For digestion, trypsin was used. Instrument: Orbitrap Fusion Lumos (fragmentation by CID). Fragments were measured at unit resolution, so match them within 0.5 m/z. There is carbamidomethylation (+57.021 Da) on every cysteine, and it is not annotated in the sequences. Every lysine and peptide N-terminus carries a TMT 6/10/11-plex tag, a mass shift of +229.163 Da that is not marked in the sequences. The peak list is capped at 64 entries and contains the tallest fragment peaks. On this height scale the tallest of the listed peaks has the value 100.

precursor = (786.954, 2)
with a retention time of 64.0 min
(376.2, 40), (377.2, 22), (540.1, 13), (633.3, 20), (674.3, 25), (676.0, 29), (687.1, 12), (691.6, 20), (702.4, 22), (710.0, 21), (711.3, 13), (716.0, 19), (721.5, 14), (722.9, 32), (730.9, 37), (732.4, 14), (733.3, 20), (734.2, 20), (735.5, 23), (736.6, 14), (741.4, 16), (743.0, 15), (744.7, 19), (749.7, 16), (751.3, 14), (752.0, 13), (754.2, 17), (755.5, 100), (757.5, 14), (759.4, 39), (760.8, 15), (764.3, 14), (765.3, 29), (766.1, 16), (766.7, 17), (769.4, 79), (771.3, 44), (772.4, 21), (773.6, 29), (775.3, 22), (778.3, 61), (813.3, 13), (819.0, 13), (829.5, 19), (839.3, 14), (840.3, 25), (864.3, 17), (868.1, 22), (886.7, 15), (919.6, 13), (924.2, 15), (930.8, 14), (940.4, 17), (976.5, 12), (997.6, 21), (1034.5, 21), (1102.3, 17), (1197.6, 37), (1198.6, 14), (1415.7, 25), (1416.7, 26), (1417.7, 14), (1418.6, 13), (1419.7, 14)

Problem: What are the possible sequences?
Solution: FYGLETGSLK (prob. 99%)

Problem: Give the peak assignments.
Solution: [(376.2, "y1"), (377.2, "b1"), (633.3, "y4"), (778.3, "p-18^2+"), (839.3, "b5"), (940.4, "b6"), (976.5, "y7"), (997.6, "b7"), (1197.6, "b9"), (1198.6, "b9 isotope")]